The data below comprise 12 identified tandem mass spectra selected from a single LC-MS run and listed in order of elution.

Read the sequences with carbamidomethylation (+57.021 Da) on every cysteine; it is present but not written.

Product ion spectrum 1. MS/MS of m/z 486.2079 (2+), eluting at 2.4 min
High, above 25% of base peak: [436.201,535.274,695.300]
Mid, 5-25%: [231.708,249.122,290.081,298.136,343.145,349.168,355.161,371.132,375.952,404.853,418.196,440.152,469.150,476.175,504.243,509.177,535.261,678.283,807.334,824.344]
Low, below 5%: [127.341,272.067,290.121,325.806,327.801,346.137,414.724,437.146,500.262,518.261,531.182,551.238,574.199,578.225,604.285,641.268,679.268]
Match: FECVSSDK (0.99)
Explained peaks:
349.168: y3
436.201: y4
535.274: y5
695.300: y6
824.344: y7
437.146: b3
418.196: y4-H2O
678.283: y6-NH3
249.122: a2
272.067: internal EC-H2O
290.081: internal EC
476.175: internal ECVS

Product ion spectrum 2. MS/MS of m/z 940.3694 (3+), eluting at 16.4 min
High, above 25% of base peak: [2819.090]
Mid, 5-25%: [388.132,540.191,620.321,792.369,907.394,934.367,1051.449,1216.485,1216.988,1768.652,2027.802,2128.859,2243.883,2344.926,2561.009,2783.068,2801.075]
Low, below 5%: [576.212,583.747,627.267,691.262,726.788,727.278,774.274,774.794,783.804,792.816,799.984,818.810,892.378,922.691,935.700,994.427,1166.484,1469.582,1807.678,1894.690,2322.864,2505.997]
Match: EEESTDTDEKADTDSDGSDGDSASVEK (0.99)
Explained peaks:
620.321: y6
792.369: y8
907.394: y9
994.427: y10
1051.449: y11
1166.484: y12
583.747: y12 2+
627.267: y13 2+
1469.582: y15
792.816: y16 2+
892.378: y18 2+
2027.802: y20
2128.859: y21
2243.883: y22
2344.926: y23
1216.485: y24 2+
2561.009: y25
388.132: b3
576.212: b5
783.804: b14 2+
1768.652: b16
726.788: y15-NH3 2+
774.274: b7-H2O
774.794: b14-H2O 2+
818.810: b15-NH3 2+
1807.678: b17-H2O
1894.690: b18-H2O
934.367: p-H2O 3+
2819.090: p
1216.988: y24 2+ isotope

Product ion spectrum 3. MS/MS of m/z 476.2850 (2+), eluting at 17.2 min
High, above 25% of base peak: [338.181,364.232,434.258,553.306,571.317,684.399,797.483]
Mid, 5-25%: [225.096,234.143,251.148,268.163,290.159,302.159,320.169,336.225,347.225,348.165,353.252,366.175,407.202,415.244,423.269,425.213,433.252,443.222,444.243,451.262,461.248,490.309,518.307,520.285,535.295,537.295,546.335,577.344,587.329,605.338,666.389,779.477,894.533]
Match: GPLIHSLSK (0.99)
Explained peaks:
234.143: y2
347.225: y3
434.258: y4
571.317: y5
684.399: y6
797.483: y7
894.533: y8
268.163: b3
518.307: b5
605.338: b6
553.306: y5-H2O
666.389: y6-H2O
779.477: y7-H2O
587.329: b6-H2O
490.309: a5
577.344: a6
225.096: internal HS
251.148: internal IH
320.169: internal IHS-H2O
338.181: internal IHS
364.232: internal LIH
425.213: internal HSLS
451.262: internal LIHS

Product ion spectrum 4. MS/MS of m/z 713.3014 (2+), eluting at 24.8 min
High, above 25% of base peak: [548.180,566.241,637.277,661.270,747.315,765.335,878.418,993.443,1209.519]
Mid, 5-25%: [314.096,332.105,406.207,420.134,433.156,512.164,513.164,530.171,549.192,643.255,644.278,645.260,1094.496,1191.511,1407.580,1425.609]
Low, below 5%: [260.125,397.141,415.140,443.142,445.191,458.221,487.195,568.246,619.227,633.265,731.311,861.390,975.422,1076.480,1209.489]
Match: SEDTDIQACGMAK (0.99)
Explained peaks:
406.207: y4
566.241: y5
637.277: y6
765.335: y7
878.418: y8
993.443: y9
1094.496: y10
1209.519: y11
332.105: b3
433.156: b4
548.180: b5
661.270: b6
861.390: y8-NH3
1076.480: y10-H2O
1191.511: y11-H2O
314.096: b3-H2O
415.140: b4-H2O
530.171: b5-H2O
643.255: b6-H2O
633.265: a6
420.134: internal ACGM
445.191: internal DTDI
458.221: internal TDIQ

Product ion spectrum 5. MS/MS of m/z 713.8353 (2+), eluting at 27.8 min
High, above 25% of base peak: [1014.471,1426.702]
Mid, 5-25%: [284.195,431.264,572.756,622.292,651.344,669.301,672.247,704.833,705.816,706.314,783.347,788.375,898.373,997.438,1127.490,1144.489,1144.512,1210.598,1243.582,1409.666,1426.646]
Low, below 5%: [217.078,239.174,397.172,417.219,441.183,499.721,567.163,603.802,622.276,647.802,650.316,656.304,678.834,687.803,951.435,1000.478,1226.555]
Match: SEPVPESNEDPVK (0.90)
Explained peaks:
788.375: y7
1014.471: y9
1210.598: y11
217.078: b2
997.438: y9-NH3
704.833: p-H2O 2+
672.247: internal PESNED
Probably mixed in: ALVFVDNHDNQR (2+), giving b3 284.195, y3 417.219, b4 431.264, y6 783.347, y7 898.373, y9 1144.512, y10 1243.582

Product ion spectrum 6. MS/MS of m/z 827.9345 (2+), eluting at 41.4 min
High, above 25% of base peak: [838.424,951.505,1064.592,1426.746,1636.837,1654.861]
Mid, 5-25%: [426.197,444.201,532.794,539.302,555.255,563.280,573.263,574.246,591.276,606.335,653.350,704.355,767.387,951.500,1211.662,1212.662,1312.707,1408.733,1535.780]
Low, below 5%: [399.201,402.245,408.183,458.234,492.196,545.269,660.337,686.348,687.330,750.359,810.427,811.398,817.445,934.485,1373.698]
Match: EVNTFILANNHQVR (0.99)
Explained peaks:
402.245: y3
539.302: y4
653.350: y5
767.387: y6
838.424: y7
951.505: y8
1064.592: y9
532.794: y9 2+
1211.662: y10
606.335: y10 2+
1312.707: y11
1426.746: y12
444.201: b4
591.276: b5
704.355: b6
817.445: b7
750.359: y6-NH3
934.485: y8-NH3
1408.733: y12-H2O
426.197: b4-H2O
573.263: b5-H2O
574.246: b5-NH3
686.348: b6-H2O
687.330: b6-NH3
563.280: a5
1654.861: p
1212.662: y10 isotope

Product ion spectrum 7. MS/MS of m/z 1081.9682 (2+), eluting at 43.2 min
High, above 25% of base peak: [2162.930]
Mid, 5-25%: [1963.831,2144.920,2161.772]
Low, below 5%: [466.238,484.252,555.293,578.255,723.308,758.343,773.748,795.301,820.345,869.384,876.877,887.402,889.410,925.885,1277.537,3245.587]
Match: QAPNPSYQPMCGYNAPPDR (0.90)
Explained peaks:
484.252: y4
555.293: y5
889.410: y8
1277.537: y11
876.877: y15 2+
1963.831: y17
758.343: b7
466.238: y4-H2O
578.255: b6-NH3
869.384: b8-NH3
2162.930: p

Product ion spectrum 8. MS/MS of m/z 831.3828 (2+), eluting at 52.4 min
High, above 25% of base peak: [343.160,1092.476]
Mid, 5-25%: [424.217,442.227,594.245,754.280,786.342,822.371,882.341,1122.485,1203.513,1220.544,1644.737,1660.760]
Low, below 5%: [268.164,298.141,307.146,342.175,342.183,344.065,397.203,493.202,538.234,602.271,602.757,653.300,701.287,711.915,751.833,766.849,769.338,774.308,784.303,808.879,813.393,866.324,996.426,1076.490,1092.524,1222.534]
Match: (ac)-SVNVQPLQCTADCK (0.99)
Explained peaks:
307.146: y2
493.202: y4
594.245: y5
754.280: y6
882.341: y7
1092.476: y9
1220.544: y10
766.849: y13 2+
343.160: b3
442.227: b4
538.234: y9-NH3 2+
1203.513: y10-NH3
602.271: y10-NH3 2+
424.217: b4-H2O
822.371: p-H2O 2+
342.175: internal NVQ

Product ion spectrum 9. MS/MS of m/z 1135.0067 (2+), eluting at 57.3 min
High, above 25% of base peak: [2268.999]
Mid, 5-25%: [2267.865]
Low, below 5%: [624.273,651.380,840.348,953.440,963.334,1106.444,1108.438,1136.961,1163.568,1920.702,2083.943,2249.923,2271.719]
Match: GQESQDCTSLPLISESTTCR (0.90)
Explained peaks:
624.273: y5
840.348: y7
953.440: y8
1163.568: y10
2083.943: y18
1106.444: b10
2268.999: p

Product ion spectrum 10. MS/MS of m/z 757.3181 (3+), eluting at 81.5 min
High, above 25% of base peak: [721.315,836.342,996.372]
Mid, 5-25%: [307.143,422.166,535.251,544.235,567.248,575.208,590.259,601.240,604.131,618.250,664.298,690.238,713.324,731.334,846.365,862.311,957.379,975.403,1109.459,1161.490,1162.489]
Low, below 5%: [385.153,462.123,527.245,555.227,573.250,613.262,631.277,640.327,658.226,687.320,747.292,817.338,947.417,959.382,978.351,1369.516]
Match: SQECLLDEWICDGEIDCK (0.99)
Explained peaks:
307.143: y2
422.166: y3
535.251: y4
664.298: y5
721.315: y6
836.342: y7
996.372: y8
1109.459: y9
555.227: y9 2+
618.250: b5
731.334: b6
846.365: b7
975.403: b8
1161.490: b9
978.351: y8-H2O
713.324: b6-H2O
590.259: a5
462.123: internal CDGE
544.235: internal LDEW

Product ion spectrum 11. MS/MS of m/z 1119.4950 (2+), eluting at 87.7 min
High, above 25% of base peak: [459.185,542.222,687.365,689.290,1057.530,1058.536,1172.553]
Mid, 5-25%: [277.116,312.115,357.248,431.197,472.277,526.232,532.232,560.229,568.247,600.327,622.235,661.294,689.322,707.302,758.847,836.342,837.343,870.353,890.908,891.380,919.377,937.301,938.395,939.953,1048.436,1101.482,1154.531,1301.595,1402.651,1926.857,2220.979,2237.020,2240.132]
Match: (pyro)-QAEFTFETEDPSWSQDPLK (0.99)
Explained peaks:
357.248: y3
472.277: y4
600.327: y5
687.365: y6
1057.530: y9
1172.553: y10
1301.595: y11
1402.651: y12
1926.857: y16
312.115: b3
459.185: b4
560.229: b5
707.302: b6
836.342: b7
1154.531: y10-H2O
542.222: b5-H2O
689.290: b6-H2O
919.377: b8-H2O
1048.436: b9-H2O
277.116: internal EF
1058.536: y9 isotope

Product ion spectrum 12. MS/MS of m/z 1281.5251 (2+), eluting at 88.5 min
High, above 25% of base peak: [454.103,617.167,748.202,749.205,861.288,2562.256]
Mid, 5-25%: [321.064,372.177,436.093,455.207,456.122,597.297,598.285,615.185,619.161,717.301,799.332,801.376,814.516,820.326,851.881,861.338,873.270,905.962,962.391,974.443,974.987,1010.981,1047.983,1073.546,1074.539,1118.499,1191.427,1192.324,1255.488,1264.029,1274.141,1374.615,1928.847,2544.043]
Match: IEEPQGFGDDTALNDVIMYCCD (0.90)
Explained peaks:
454.103: y3
617.167: y4
748.202: y5
861.288: y6
372.177: b3
597.297: b5
801.376: b7
436.093: y3-H2O
1928.847: b18-NH3

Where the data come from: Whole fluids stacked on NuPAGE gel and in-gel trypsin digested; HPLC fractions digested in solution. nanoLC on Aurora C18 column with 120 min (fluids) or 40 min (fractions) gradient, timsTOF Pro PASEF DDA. Enzymatic digestion was performed using trypsin. MS used: timsTOF Pro.